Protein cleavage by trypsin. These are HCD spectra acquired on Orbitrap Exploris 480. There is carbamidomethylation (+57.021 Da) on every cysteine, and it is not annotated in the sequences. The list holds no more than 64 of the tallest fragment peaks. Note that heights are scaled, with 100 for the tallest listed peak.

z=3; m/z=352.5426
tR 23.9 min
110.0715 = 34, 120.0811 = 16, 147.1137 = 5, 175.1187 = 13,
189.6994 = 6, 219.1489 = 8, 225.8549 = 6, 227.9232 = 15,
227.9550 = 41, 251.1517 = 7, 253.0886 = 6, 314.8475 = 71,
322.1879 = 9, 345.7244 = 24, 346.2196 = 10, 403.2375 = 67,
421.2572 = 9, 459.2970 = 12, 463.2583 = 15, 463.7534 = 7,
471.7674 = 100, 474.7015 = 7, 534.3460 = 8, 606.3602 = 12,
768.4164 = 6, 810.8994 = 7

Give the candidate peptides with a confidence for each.
LHDRIVFR, 99%

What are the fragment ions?
m/z 110.0715: imm H
m/z 120.0811: imm F
m/z 175.1187: y1
m/z 251.1517: b2
m/z 314.8475: y7+++
m/z 322.1879: y2
m/z 345.7244: y5++
m/z 403.2375: y6++
m/z 421.2572: y3
m/z 463.2583: y7-NH3++
m/z 471.7674: y7++
m/z 534.3460: y4